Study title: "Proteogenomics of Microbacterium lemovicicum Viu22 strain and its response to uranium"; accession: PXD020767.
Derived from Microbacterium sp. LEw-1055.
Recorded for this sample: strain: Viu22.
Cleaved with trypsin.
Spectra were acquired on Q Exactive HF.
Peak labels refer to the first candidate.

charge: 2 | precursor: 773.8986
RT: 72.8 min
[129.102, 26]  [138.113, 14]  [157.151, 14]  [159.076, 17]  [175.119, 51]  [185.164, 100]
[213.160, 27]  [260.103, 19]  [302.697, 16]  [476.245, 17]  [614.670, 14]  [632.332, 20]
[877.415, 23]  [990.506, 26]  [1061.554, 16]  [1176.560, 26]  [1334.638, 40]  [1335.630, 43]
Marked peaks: int SA at 159.08 | y1 at 175.12 | a2 at 185.16 | b2 at 213.16 | y4 at 476.25 | y6 at 632.33 | y8 at 877.42 | y9 at 990.51 | y10 at 1061.55 | y11 at 1176.56 | y13 at 1334.64 | y13 13C at 1335.63
Interpretation: LVSADALNMGVTAER
Probability correct: 99%
Modified residues: none
Calculated mass: 1545.7821 Da
Share of listed intensity explained: 80%
Observed mass: 1545.783 Da